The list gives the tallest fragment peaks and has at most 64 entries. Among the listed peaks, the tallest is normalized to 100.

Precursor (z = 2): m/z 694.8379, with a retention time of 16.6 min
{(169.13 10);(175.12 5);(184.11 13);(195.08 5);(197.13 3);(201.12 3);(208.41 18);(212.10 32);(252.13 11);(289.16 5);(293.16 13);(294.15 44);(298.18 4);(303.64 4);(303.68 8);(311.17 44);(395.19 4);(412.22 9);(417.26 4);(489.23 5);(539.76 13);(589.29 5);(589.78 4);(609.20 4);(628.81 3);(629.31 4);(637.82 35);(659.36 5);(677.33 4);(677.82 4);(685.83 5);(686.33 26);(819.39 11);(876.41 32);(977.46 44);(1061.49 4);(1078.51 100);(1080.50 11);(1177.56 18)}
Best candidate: NPVTTGC(+57.02)NQKNR
Certainty: firm, 99%
Competing matches: none
Mods: carbamidomethylation on C7
Chemical formula: C54H93N21O20S
Error: -1.0 ppm
Cleavages seen: 10 of 11
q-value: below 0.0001
Annotation:
175.12 → y1
289.16 → y2
417.26 → y3
659.36 → y5
819.39 → y6
876.41 → y7
977.46 → y8
489.23 → y8^2+
1078.51 → y9
539.76 → y9^2+
1177.56 → y10
589.29 → y10^2+
637.82 → y11^2+
212.10 → b2
311.17 → b3
412.22 → b4
1061.49 → y9-17
628.81 → y11-18^2+
629.31 → y11-17^2+
195.08 → b2-17
293.16 → b3-18
294.15 → b3-17
395.19 → b4-17
184.11 → a2
685.83 → prec-18^2+
686.33 → prec-17^2+
169.13 → int(PV-28)
197.13 → int(PV)
201.12 → int(VT)
298.18 → int(PVT)

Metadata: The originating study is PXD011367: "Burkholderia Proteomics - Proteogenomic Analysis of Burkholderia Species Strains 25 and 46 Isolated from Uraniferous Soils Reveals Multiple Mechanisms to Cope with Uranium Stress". Source species: Burkholderia sp. H5.7(2011). Sample details: strain: SRS-46; genome: SAMN08567954; material: cells; treatment: uranyl nitrate; dose: 1000 µM uranium; time: 1 day; medium: 4 M medium with 0.04% yeast extract. The peptides come from proteins digested with trypsin. Acquired on Q Exactive.